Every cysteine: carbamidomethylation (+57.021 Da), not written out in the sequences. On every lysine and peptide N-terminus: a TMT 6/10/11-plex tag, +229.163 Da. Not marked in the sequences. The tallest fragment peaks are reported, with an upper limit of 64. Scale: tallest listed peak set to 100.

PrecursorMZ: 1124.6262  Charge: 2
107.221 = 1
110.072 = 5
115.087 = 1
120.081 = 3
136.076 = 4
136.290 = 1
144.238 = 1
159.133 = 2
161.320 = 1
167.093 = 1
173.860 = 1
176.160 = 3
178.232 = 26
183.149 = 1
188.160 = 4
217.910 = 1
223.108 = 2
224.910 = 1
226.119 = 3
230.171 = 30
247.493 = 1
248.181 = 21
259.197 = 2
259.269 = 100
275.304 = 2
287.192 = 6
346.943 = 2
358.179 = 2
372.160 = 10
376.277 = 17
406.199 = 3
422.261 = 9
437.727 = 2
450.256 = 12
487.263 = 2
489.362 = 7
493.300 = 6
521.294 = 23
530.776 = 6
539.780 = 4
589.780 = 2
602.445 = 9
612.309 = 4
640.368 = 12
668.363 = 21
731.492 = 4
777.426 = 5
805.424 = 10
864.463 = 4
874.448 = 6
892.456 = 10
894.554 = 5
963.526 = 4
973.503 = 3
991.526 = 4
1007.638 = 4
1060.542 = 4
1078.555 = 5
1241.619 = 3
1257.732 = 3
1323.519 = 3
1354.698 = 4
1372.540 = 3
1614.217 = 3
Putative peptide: GYAFHSVSYLYELIK, 0.99
Mods: only the fixed ones; Formula: C103[13C]8H164N20[15N]2O27; Monoisotopic mass: 2247.2345 Da; Explained intensity: 57%; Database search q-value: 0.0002; Source protein: Thioredoxin-like protein YusE (yusE, O32171); Protein positions: 83-97; Protein's organism: Bacillus subtilis; Observed mass: 2247.238 Da; Order not shown by the fragments: none
Fragment ions:
107.221 = 1 ?
110.072 = 5 immonium H
115.087 = 1 ?
120.081 = 3 immonium F
136.076 = 4 immonium Y
136.290 = 1 ?
144.238 = 1 ?
159.133 = 2 ?
161.320 = 1 ?
167.093 = 1 ?
173.860 = 1 ?
176.160 = 3 ?
178.232 = 26 ?
183.149 = 1 ?
188.160 = 4 ?
217.910 = 1 ?
223.108 = 2 ?
224.910 = 1 ?
226.119 = 3 ?
230.171 = 30 intact tag
247.493 = 1 ?
248.181 = 21 ?
259.197 = 2 a1
259.269 = 100 ?
275.304 = 2 ?
287.192 = 6 b1
346.943 = 2 ?
358.179 = 2 ?
372.160 = 10 ?
376.277 = 17 y1
406.199 = 3 internal LYE
422.261 = 9 a2
437.727 = 2 ?
450.256 = 12 b2
487.263 = 2 b7-H2O²⁺
489.362 = 7 y2
493.300 = 6 a3
521.294 = 23 b3
530.776 = 6 b8-H2O²⁺
539.780 = 4 b8²⁺
589.780 = 2 ?
602.445 = 9 y3
612.309 = 4 b9-H2O²⁺
640.368 = 12 a4
668.363 = 21 b4
731.492 = 4 y4
777.426 = 5 a5
805.424 = 10 b5
864.463 = 4 a6
874.448 = 6 b6-H2O
892.456 = 10 b6
894.554 = 5 y5
963.526 = 4 a7
973.503 = 3 b7-H2O
991.526 = 4 b7
1007.638 = 4 y6
1060.542 = 4 b8-H2O
1078.555 = 5 b8
1241.619 = 3 b9
1257.732 = 3 y8
1323.519 = 3 ?
1354.698 = 4 b10
1372.540 = 3 ?
1614.217 = 3 ?

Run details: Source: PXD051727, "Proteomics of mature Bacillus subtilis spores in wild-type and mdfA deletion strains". The sample under study is from Bacillus subtilis PY79. The sample: strain: PY79; material: mature spores; extract: high pH reversed-phase peptide fraction; fraction: 7. For digestion, trypsin was used. Data acquired on Orbitrap Fusion.